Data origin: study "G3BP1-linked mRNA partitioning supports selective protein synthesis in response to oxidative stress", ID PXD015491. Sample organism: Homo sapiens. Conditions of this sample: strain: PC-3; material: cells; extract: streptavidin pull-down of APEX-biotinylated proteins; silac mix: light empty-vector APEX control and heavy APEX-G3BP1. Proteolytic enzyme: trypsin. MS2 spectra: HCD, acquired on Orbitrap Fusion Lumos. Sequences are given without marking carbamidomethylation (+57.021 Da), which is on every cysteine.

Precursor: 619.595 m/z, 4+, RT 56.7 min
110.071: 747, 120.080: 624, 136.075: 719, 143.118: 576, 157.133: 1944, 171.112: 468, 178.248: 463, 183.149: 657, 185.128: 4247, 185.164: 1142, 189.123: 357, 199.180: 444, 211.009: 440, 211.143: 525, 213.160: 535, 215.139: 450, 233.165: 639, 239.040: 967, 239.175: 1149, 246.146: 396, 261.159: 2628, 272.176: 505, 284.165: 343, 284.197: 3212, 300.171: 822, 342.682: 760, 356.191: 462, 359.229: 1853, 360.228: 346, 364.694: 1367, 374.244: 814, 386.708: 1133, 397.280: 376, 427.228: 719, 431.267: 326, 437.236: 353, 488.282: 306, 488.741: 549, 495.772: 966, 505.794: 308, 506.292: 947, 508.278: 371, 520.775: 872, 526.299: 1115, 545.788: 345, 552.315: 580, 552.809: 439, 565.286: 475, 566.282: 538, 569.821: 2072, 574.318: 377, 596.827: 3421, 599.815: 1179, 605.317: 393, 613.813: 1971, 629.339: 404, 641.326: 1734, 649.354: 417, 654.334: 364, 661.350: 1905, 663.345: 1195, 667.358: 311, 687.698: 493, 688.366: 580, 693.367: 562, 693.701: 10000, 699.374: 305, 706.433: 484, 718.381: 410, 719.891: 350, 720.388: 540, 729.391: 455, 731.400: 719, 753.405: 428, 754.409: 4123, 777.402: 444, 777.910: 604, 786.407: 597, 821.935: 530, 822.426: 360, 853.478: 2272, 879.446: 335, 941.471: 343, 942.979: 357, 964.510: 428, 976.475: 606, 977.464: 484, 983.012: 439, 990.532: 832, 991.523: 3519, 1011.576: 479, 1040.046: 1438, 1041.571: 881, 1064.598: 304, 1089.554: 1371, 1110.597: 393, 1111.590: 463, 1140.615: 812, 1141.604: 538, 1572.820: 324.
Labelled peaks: y3 +GNR(+10) = 356.191, y4 +A = 427.228, y5 +V = 526.299, y6 +D = 641.326, y7 +L = 754.409, y8 +V = 853.478, y9 +H = 990.532, y9 2+ = 495.772, y10 2+ +L = 552.315, y12 2+ +TE = 667.358, y14 2+ +HT = 786.407, y15 2+ +A = 821.935, y18 2+ +PEL = 991.523, y18 3+ = 661.350, y19 2+ +P = 1040.046, y19 3+ = 693.701, y20 3+ +L = 731.400, b2 +LA = 185.128, b3 +V = 284.197, b4 +L = 397.280, y14-H2O 2+ = 777.402, y14-NH3 2+ = 777.910, y18-NH3 2+ = 983.012, a2 = 157.133, int. AV-CO = 143.118, int. AV = 171.112, int. LP-CO = 183.149, int. VL-CO = 185.164, int. LP = 211.143, int. VL = 213.160, int. LPPE = 437.236, int. PPELA = 508.278, imm(H) = 110.071
Candidates:
1. LAVLPPELAHTTELHVLDVAGNR(+10), almost certain, 99%
Explained intensity: 51% | Bond coverage: 15 of 22 | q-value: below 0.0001